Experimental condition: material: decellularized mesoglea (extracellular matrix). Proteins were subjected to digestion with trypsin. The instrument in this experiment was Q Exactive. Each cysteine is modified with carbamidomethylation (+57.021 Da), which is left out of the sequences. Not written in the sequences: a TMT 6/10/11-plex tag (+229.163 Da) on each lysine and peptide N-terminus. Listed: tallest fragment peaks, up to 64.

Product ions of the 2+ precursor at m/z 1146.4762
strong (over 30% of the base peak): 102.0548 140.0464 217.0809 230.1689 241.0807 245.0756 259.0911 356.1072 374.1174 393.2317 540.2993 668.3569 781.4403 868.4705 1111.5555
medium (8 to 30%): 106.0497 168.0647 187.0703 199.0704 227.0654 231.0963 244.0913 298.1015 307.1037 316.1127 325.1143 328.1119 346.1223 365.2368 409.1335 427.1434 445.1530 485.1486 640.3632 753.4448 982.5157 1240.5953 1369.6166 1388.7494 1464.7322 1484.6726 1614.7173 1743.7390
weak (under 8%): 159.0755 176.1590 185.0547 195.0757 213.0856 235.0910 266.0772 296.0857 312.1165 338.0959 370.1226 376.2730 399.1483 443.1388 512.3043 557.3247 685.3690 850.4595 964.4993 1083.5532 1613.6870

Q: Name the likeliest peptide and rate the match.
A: YFQISNEEEDEEADEES 99%

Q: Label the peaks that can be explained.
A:
- 668.3569: b3
- 245.0756: ED internal
- 217.0809: y2-H2O
- 781.4403: b4
- 241.0807: EE-H2O internal
- 259.0911: EE internal
- 230.1689: intact tag
- 1111.5555: b7
- 393.2317: b1
- 374.1174: EED internal
- 356.1072: EED-H2O internal
- 102.0548: imm(E)
- 868.4705: b5
- 540.2993: b2
- 106.0497: y1
- 187.0703: AD internal
- 982.5157: b6
- 1240.5953: b8
- 316.1127: EAD internal
- 753.4448: a4
- 640.3632: a3
- 227.0654: ED-H2O internal
- 445.1530: DEEA internal
- 1484.6726: b10
- 231.0963: EE-CO internal
- 365.2368: a1
- 346.1223: y3-H2O
- 298.1015: EAD-H2O internal
- 244.0913: NE internal
- 512.3043: a2
- 964.4993: b6-H2O
- 850.4595: b5-H2O
- 235.0910: y2
- 159.0755: AD-CO internal

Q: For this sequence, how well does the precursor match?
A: Using the theoretical m/z of 1146.4793, one obtains an error of -2.7 ppm.

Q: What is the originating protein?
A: Large ribosomal subunit protein eL22 (NEMVEDRAFT_v1g124889, A7SNH4), residues 101 to 117.

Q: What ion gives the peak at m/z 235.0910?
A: At m/z 235.0910 the ion is y2, which denotes the last 2 residues (ES), charge 1+.

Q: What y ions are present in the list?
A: y1 and y2.